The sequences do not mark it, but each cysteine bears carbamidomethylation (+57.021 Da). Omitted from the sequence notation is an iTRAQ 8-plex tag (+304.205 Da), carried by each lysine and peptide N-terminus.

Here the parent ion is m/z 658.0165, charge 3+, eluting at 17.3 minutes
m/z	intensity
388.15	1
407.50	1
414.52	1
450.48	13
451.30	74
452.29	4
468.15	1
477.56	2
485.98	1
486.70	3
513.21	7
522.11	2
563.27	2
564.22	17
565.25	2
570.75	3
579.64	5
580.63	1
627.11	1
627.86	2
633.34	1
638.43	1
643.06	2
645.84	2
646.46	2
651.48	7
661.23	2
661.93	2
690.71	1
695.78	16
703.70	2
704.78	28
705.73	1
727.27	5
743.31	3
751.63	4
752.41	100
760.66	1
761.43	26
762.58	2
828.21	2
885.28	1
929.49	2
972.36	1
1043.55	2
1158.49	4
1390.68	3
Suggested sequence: YCVTGSADYSIK - very strong, 99%
Monoisotopic mass: 1971.0233 Da; Precursor mass error: +2.2 ppm; Intensity explained: 84%; Bonds covered: 8 of 11; Protein match: Eukaryotic translation initiation factor 3 subunit I (TIF34, P40217); Residues: 66-77; Species: Saccharomyces cerevisiae; Stretches of unproven order: Y1-V3, G5-S6
Fragment assignments:
388.15	1	none
407.50	1	none
414.52	1	none
450.48	13	none
451.30	74	y1
452.29	4	y1 13C
468.15	1	none
477.56	2	none
485.98	1	none
486.70	3	b6 2+
513.21	7	b7-H2O 2+
522.11	2	b7 2+
563.27	2	none
564.22	17	y2
565.25	2	y2 13C
570.75	3	b8-H2O 2+
579.64	5	b8 2+
580.63	1	none
627.11	1	none
627.86	2	none
633.34	1	none
638.43	1	none
643.06	2	none
645.84	2	none
646.46	2	none
651.48	7	y3
661.23	2	none
661.93	2	none
690.71	1	none
695.78	16	b10-H2O 2+
703.70	2	none
704.78	28	b10 2+
705.73	1	none
727.27	5	b3
743.31	3	none
751.63	4	none
752.41	100	b11-H2O 2+
760.66	1	none
761.43	26	b11 2+
762.58	2	none
828.21	2	b4
885.28	1	none
929.49	2	none
972.36	1	none
1043.55	2	none
1158.49	4	b8
1390.68	3	b10-H2O

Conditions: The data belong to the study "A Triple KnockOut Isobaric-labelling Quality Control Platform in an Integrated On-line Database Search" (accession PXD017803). Biological source: Saccharomyces cerevisiae. Proteolytic enzyme: trypsin. Fragmentation used: CID. Fragment masses are of low resolution, good to about 0.5 m/z.